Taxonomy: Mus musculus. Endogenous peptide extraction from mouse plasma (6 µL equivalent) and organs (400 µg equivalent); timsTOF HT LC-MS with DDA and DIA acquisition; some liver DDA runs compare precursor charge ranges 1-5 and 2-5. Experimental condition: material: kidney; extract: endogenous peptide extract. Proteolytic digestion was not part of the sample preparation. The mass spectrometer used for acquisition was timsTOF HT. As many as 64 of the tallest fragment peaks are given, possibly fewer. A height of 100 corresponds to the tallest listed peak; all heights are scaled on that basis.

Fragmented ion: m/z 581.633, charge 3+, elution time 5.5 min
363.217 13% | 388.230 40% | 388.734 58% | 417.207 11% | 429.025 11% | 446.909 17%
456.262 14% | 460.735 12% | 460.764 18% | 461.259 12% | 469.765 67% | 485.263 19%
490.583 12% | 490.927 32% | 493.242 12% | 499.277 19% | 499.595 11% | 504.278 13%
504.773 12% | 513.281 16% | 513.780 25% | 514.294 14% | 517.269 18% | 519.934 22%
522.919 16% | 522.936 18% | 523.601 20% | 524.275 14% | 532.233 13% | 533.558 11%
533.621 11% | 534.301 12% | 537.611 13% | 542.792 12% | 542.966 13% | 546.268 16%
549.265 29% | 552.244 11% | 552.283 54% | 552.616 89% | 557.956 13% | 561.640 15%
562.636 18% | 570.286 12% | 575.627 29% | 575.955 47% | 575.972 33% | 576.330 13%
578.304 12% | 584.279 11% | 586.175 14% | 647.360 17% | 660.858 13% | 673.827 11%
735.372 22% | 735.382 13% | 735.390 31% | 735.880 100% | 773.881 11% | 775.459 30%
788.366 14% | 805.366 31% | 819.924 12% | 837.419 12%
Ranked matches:
#1 SGFRKAKYSGGKSDPSA, good
Formula: C75H119N23O25
Calculated monoisotopic mass: 1741.8747 Da
Cleavages seen: 6 of 16
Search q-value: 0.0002
Species: Mus musculus
Measured neutral mass: 1741.877 Da
Matched peaks:
| m/z | ion |
|---|---|
| 388.23 | b(7) 2+ |
| 460.76 | b(8)-H2O 2+ |
| 461.26 | b(8)-NH3 2+ |
| 469.77 | b(8) 2+ |
| 504.28 | b(9)-H2O 2+ |
| 504.77 | b(9)-NH3 2+ |
| 513.28 | b(9) 2+ |
| 575.63 | parent-H2O 3+ |
| 575.96 | parent-NH3 3+ |
| 576.33 | b(5) |
| 584.28 | y(12) 2+ |
| 647.36 | b(6) |
| 735.38 | b(14) 2+ |
| 775.46 | b(7) |
| 805.37 | y(9) |
| 819.92 | y(16)-NH3 2+ |